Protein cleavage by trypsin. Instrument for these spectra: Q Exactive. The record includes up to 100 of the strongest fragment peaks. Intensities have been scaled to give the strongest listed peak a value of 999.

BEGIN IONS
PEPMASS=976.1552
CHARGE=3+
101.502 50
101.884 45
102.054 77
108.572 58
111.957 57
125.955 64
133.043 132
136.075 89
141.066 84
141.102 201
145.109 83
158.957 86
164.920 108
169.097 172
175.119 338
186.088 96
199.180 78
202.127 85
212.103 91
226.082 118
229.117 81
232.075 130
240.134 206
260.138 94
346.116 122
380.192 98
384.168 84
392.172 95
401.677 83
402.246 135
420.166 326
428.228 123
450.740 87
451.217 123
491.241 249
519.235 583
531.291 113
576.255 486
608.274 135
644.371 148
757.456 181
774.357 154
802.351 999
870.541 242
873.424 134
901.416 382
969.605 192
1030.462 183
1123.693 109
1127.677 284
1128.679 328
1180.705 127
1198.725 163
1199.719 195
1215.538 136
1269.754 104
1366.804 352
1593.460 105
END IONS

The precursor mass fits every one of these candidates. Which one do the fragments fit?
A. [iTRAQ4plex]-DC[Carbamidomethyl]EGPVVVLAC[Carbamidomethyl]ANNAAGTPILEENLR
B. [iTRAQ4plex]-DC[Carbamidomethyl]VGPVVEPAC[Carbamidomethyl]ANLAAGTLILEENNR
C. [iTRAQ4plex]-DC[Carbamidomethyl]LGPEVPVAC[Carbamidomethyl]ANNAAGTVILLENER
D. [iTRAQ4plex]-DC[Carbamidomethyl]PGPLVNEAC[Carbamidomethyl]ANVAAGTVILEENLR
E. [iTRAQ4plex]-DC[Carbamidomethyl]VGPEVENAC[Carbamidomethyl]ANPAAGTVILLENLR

E, that is, [iTRAQ4plex]-DC[Carbamidomethyl]VGPEVENAC[Carbamidomethyl]ANPAAGTVILLENLR. For the b and y ions, the match counts are 7 for A, 5 for B, 3 for C, 5 for D and 19 for E.

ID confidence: confident
Marked peaks: [(175.119, "y1"), (402.246, "y3"), (531.291, "y4"), (644.371, "y5"), (757.456, "y6"), (870.541, "y7"), (969.605, "y8"), (1127.677, "y10"), (1198.725, "y11"), (1269.754, "y12"), (1366.804, "y13"), (260.138, "b1"), (420.166, "b2"), (519.235, "b3"), (576.255, "b4"), (802.351, "b6"), (901.416, "b7"), (1030.462, "b8"), (1215.538, "b10"), (1180.705, "y11-H2O"), (392.172, "a2"), (491.241, "a3"), (774.357, "a6"), (873.424, "a7"), (141.102, "int PA-CO"), (169.097, "int PA"), (186.088, "int NA"), (212.103, "int NP"), (229.117, "int EV"), (232.075, "int AC[Carbamidomethyl]"), (240.134, "int PAA"), (346.116, "int NAC[Carbamidomethyl]"), (102.054, "immonium E"), (133.043, "immonium C(cam)"), (145.109, "whole tag"), (1128.679, "y10 iso1"), (1199.719, "y11 iso1")]